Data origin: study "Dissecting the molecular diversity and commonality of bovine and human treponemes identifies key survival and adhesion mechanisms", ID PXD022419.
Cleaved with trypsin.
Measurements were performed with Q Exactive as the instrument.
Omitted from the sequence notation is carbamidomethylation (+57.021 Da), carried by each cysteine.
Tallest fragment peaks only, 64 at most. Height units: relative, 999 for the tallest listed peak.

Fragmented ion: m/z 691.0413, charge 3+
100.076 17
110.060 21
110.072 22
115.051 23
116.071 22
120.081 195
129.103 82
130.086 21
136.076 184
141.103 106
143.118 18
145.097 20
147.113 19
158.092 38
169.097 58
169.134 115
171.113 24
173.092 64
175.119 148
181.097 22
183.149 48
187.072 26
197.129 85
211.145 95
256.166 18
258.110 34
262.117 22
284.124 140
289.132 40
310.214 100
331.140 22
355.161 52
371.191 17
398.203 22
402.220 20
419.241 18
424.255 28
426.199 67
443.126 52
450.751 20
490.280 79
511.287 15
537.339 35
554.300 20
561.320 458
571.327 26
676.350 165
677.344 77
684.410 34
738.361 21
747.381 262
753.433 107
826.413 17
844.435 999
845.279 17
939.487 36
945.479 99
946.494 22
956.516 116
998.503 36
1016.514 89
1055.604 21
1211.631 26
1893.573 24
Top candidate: LPVLNFSAGGVATPADAALMR - confident
Modified residues: none; Chemical formula: C92H151N25O27S; Calculated monoisotopic mass: 2070.0932 Da; Share of listed intensity explained: 85%; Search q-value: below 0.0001; Protein: Pyridoxal 5'-phosphate synthase subunit PdxS (pdxS, A0A0B7GZH6); Order not shown by the fragments: L1-P2, L4-N5, S7-G10, L19-M20
Fragment assignments:
100.076 17 ?
110.060 21 ?
110.072 22 ?
115.051 23 int. GG
116.071 22 ?
120.081 195 imm(F)
129.103 82 ?
130.086 21 ?
136.076 184 ?
141.103 106 int. PA-CO
143.118 18 int. VA-CO
145.097 20 int. AT-CO
147.113 19 ?
158.092 38 y1-NH3+
169.097 58 int. PA
169.134 115 int. PV-CO
171.113 24 int. VA
173.092 64 int. AT
175.119 148 y1+
181.097 22 ?
183.149 48 a2+
187.072 26 int. AD
197.129 85 int. PV
211.145 95 b2+
256.166 18 int. AAL
258.110 34 int. ADA
262.117 22 int. NF
284.124 140 int. PAD
289.132 40 y2-NH3+
310.214 100 b3+
331.140 22 ?
355.161 52 int. PADA
371.191 17 int. DAAL
398.203 22 ?
402.220 20 y3-NH3+
419.241 18 y3+
424.255 28 int. PVLN
426.199 67 int. PADAA
443.126 52 ?
450.751 20 ?
490.280 79 y4+
511.287 15 ?
537.339 35 b5+
554.300 20 ?
561.320 458 y5+
571.327 26 int. PVLNF
676.350 165 y6+
677.344 77 ?
684.410 34 b6+
738.361 21 ?
747.381 262 y7+
753.433 107 b7-H2O+
826.413 17 y8-H2O+
844.435 999 y8+
845.279 17 ?
939.487 36 b10-NH3+
945.479 99 y9+
946.494 22 ?
956.516 116 b10+
998.503 36 y10-H2O+
1016.514 89 y10+
1055.604 21 b11+
1211.631 26 y13-H2O+
1893.573 24 ?